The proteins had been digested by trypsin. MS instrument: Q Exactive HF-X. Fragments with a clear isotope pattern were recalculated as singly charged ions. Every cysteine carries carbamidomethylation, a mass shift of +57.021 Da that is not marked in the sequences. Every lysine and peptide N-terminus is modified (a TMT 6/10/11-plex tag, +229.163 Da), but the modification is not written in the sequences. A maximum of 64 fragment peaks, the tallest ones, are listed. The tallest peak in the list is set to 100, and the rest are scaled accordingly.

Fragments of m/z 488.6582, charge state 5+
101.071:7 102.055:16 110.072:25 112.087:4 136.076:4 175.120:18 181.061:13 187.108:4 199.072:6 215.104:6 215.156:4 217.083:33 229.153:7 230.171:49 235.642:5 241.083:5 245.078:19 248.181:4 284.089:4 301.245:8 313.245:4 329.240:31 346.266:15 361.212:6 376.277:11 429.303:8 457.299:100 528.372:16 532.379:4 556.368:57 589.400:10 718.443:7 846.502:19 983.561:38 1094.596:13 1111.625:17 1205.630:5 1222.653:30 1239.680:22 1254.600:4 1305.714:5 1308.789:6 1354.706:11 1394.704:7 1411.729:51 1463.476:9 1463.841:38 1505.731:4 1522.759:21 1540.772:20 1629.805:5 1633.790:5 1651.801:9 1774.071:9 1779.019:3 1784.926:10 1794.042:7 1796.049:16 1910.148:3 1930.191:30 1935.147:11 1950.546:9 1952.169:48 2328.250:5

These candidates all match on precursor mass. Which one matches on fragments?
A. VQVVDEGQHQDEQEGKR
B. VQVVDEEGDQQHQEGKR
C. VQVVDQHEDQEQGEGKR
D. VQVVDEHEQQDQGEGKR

The answer is VQVVDEEGDQQHQEGKR, option B. How many b and y ions does each candidate match? 9 for A, 14 for B, 7 for C and 8 for D.

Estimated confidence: 0.99
Fragment assignments:
101.071: immonium Q
102.055: immonium E
110.072: immonium H
112.087: immonium R-NH3
175.120: y(1)
187.108: int VD-CO
215.104: int VD
217.083: int DE-CO
230.171: intact tag
245.078: int DE
301.245: a(1)
329.240: b(1)
429.303: a(2)
457.299: b(2)
528.372: a(3)
532.379: y(2)
556.368: b(3)
589.400: y(3)
718.443: y(4)
846.502: y(5)
983.561: y(6)
1094.596: y(7)-NH3
1111.625: y(7)
1222.653: y(8)-NH3
1239.680: y(8)
1354.706: y(9)
1394.704: y(10)-NH3
1411.729: y(10)
1522.759: y(11)-H2O
1540.772: y(11)
1651.801: y(12)-H2O